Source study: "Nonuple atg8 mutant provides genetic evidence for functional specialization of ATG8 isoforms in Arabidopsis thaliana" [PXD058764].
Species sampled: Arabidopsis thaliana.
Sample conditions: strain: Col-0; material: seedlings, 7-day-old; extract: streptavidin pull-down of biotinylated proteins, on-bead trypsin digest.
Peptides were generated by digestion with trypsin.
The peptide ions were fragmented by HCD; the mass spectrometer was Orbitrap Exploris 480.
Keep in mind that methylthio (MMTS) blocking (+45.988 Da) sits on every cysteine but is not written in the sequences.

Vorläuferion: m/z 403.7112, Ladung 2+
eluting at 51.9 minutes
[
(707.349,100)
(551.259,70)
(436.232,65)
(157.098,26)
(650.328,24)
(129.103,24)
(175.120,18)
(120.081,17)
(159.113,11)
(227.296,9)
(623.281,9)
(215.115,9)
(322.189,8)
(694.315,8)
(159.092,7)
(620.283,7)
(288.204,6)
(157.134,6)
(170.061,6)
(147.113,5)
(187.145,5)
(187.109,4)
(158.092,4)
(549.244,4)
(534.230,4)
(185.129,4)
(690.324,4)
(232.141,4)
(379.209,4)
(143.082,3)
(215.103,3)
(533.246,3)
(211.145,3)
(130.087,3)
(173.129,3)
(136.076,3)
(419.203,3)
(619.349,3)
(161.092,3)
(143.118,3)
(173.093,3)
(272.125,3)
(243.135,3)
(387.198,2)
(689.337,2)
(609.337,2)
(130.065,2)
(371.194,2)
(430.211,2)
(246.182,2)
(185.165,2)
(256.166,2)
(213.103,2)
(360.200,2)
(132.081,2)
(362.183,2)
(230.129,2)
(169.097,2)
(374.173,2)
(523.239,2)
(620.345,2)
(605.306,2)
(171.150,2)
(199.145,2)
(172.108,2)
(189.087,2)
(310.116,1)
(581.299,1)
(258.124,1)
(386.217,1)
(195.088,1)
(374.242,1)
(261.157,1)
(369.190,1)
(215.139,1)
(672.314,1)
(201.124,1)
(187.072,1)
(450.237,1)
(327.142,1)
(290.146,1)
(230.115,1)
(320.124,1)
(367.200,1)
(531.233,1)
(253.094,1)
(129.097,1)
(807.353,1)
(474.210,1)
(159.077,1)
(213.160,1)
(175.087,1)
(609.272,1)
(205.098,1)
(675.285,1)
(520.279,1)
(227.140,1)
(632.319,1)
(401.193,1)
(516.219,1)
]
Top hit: VVGDGFGR (0.99)
Modified residues: none | Chemical formula: C35H55N11O11 | Monoisotopic mass: 805.4083 Da | Precursor error: -0.5 ppm | Explained intensity: 62% | Bonds covered: 7 of 7 | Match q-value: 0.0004
Fragment matches: 707.349 y7+; 551.259 y5+; 436.232 y4+; 157.098 int(VG); 129.103 int(VG-CO); 175.120 y1+; 120.081 Imm-F; 215.115 y2-NH3+; 158.092 y1-NH3+; 534.230 y5-NH3+; 690.324 y7-NH3+; 232.141 y2+; 379.209 y3+; 533.246 y5-H2O+; 419.203 y4-NH3+; 272.125 int(VGD); 689.337 y7-H2O+; 371.194 b4+; 256.166 b3+; 362.183 y3-NH3+; 171.150 a2+; 199.145 b2+; 320.124 int(DGF); 205.098 int(GF)